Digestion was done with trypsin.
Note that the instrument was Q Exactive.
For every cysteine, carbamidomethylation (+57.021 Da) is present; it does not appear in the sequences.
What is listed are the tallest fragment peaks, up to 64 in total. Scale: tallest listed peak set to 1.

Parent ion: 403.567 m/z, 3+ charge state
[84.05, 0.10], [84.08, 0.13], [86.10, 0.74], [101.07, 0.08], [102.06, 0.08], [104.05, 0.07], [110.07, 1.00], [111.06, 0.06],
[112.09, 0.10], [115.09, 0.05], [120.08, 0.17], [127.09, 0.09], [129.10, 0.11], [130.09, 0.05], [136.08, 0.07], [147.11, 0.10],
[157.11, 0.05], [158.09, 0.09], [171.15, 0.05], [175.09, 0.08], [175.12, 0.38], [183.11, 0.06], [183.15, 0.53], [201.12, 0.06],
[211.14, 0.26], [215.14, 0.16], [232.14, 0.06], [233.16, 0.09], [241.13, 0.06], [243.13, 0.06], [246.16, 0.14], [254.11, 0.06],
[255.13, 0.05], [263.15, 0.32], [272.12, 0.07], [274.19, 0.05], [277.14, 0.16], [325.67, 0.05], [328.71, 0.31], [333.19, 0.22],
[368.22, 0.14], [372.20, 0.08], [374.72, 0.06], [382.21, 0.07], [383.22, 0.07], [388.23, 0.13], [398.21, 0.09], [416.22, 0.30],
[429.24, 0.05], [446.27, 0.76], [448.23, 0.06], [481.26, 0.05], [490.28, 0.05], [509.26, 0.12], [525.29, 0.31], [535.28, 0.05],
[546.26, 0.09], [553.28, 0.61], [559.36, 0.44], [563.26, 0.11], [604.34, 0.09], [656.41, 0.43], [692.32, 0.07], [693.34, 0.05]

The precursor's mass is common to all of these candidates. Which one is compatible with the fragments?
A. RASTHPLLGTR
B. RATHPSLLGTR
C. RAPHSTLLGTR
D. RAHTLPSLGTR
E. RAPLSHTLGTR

A
b and y ions that find a matching peak: 12 for A, 6 for B, 6 for C, 4 for D and 4 for E.

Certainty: 99%
Interpreted peaks: 86.10 (Imm-L/I) | 110.07 (Imm-H) | 112.09 (Imm-R-NH3) | 157.11 (y1-H2O) | 158.09 (b3²⁺) | 175.12 (y1) | 183.15 (internal PL-CO) | 211.14 (internal PL) | 277.14 (b5²⁺) | 325.67 (b6²⁺) | 328.71 (y6²⁺) | 333.19 (y3) | 382.21 (b7²⁺) | 388.23 (y7-H2O²⁺) | 398.21 (b4-H2O) | 416.22 (b4) | 429.24 (y4-NH3) | 446.27 (y4) | 525.29 (a5) | 535.28 (b5-H2O) | 553.28 (b5) | 559.36 (y5) | 656.41 (y6)